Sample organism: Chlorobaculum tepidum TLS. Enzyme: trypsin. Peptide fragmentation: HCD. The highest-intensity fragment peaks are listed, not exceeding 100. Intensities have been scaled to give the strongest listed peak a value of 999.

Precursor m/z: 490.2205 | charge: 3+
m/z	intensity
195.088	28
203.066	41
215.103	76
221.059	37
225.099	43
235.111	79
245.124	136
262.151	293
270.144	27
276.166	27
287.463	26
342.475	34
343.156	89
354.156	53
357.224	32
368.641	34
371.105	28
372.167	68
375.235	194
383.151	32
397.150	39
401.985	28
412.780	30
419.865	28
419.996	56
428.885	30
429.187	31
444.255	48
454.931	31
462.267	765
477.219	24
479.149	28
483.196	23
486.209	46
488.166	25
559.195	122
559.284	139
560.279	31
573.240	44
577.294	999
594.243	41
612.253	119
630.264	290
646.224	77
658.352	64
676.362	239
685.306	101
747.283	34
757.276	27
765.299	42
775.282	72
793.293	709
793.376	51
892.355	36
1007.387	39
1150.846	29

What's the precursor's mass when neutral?
The value is 1467.640 Da, the product of (m/z − 1.00728) and 3.

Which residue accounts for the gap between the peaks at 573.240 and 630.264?
The match is glycine (G): gap 57.024, residue mass 57.021.

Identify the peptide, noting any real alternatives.
- FSHGGSGM[Dioxidation]VDSISR | fairly confident

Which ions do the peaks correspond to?
internal HG	195.09
internal DS	203.07
internal VD	215.10
internal GM[Dioxidation]	221.06
internal SH	225.10
b2	235.11
y2-NH3	245.12
y2	262.15
b3-H2O	354.16
y3-H2O	357.22
b3	372.17
y3	375.24
b8++	397.15
b4	429.19
y4-H2O	444.26
y4	462.27
b5	486.21
y5-H2O	559.28
b6	573.24
y5	577.29
b7-H2O	612.25
b7	630.26
y6-H2O	658.35
y6	676.36
a8	765.30
b8-H2O	775.28
b8	793.29
b9	892.36
b10	1007.39

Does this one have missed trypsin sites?
Zero missed sites.

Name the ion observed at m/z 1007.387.
m/z 1007.387 is assigned as b10, that is, the first 10 residues (FSHGGSGMVD), charge 1+.

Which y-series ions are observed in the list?
y2, y3, y4, y5 and y6.

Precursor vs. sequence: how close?
Calculated m/z: 490.2210; error: -1.1 ppm.